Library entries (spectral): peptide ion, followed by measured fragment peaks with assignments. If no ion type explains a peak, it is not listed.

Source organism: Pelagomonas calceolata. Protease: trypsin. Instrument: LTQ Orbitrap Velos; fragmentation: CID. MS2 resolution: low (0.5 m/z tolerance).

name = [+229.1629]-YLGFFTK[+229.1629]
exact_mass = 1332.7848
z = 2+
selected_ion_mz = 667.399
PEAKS
365.25|34.7 a1
376.27|35.8 y1
377.27|9.3 y1 isotope
393.29|79.8 b1
394.22|19.2 b1 isotope
477.37|38.5 y2
506.42|54.8 b2
507.49|24.9 b2 isotope
563.44|35.1 b3
564.43|12.7 b3 isotope
624.52|61.2 y3
625.50|15.7 y3 isotope
682.53|19.9 a4
710.52|41.3 b4
711.59|12.5 b4 isotope
771.57|25.7 y4
772.56|15.9 y4 isotope
828.60|100.0 y5
829.62|42.9 y5 isotope
857.51|25.0 b5
941.71|69.1 y6
942.68|30.7 y6 isotope
958.70|9.3 b6
Conf.: high

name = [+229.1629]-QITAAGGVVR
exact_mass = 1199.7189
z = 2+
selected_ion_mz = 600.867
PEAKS
175.09|15.1 y1
330.21|47.2 a1
358.24|100.0 b1
359.23|23.4 b1 isotope
443.32|15.0 a2
470.33|12.6 y5-NH3
471.33|47.2 b2
487.28|20.5 y5
554.39|17.0 b3-H2O
572.35|31.9 b3
629.44|35.8 y7
630.39|11.7 y7 isotope
643.54|37.3 b4
714.51|27.8 b5
730.50|91.6 y8
731.54|34.4 y8 isotope
771.59|14.6 b6
828.54|59.9 b7
829.54|27.6 b7 isotope
843.56|89.2 y9
844.53|42.1 y9 isotope
927.61|49.1 b8
928.63|29.5 b8 isotope
1026.67|36.0 b9
1027.66|17.7 b9 isotope
Conf.: high

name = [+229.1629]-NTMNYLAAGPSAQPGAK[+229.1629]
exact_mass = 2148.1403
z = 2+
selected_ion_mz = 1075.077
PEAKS
376.24|8.6 y1
445.24|6.5 b2
447.38|5.4 y2
576.37|6.8 b3
601.47|100.0 y4
602.45|25.9 y4 isotope
690.23|21.9 b4
711.50|4.1 y5-H2O
729.47|7.0 y5
800.55|10.9 y6
825.32|13.9 a5
853.44|36.8 b5
854.37|17.6 b5 isotope
966.56|54.2 b6
984.66|26.7 y8
985.75|17.2 y8 isotope
1024.60|4.6 y9-NH3
1037.56|53.8 b7
1038.51|32.0 b7 isotope
1041.64|76.3 y9
1042.63|26.2 y9 isotope
1108.59|54.2 b8
1109.62|28.5 b8 isotope
1112.67|35.8 y10
1113.69|20.2 y10 isotope
1165.67|32.3 b9
1166.85|19.3 b9 isotope
1183.71|37.1 y11
1184.90|24.5 y11 isotope
1296.92|14.1 y12
1297.80|8.0 y12 isotope
1531.78|5.7 b13-NH3
1548.76|41.1 b13
1549.75|27.7 b13 isotope
1574.04|6.8 y14
Conf.: high